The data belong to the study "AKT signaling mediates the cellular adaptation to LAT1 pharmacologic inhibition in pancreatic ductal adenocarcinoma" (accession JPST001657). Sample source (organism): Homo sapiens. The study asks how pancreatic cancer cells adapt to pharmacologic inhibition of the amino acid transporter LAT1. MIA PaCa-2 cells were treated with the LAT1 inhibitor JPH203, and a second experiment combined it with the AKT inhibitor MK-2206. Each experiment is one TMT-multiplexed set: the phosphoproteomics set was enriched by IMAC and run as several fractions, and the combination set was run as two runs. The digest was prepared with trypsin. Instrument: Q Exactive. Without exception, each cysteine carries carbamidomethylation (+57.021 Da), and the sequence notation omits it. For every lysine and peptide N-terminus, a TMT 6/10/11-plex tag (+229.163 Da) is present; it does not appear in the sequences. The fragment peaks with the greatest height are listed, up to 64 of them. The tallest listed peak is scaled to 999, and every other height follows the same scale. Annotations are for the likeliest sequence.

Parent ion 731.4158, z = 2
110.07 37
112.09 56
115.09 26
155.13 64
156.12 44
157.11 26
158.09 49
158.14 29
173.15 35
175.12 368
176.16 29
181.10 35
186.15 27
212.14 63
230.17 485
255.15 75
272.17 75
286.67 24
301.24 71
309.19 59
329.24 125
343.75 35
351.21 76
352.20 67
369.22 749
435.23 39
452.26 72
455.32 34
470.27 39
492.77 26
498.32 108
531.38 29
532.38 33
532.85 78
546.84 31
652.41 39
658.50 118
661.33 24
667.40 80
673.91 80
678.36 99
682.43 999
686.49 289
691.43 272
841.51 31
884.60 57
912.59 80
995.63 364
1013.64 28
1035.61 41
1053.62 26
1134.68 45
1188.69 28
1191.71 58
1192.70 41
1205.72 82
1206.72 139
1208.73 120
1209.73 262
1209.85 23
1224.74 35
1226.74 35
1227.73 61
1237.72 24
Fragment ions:
682.43: parent-98^2
369.22: y(3)
230.17: tag ion
175.12: y(1)
995.63: b(5)-98
686.49: b(2)
329.24: b(1)
658.50: a(2)
498.32: b(5)-98^2
678.36: y(6)-98
912.59: b(4)
351.21: y(3)-18
255.15: y(2)-17
272.17: y(2)
452.26: y(4)-98
301.24: a(1)
352.20: y(3)-17
884.60: a(4)
112.09: imm R-17
158.09: y(1)-17
1035.61: y(7)-98
455.32: int KP
546.84: b(6)-98^2
157.11: y(1)-18
Plausible peptides:
1. VKPET(+79.97)PPR (confident)
Modifications: phosphorylation on T5; Elemental formula: C57[13C]8H111N14[15N]2O19P; Mass error: +0.8 ppm; Matched intensity: 66%; Bond coverage: 6 of 7; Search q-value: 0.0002; Organism: Homo sapiens; Order not shown by the fragments: P3-E4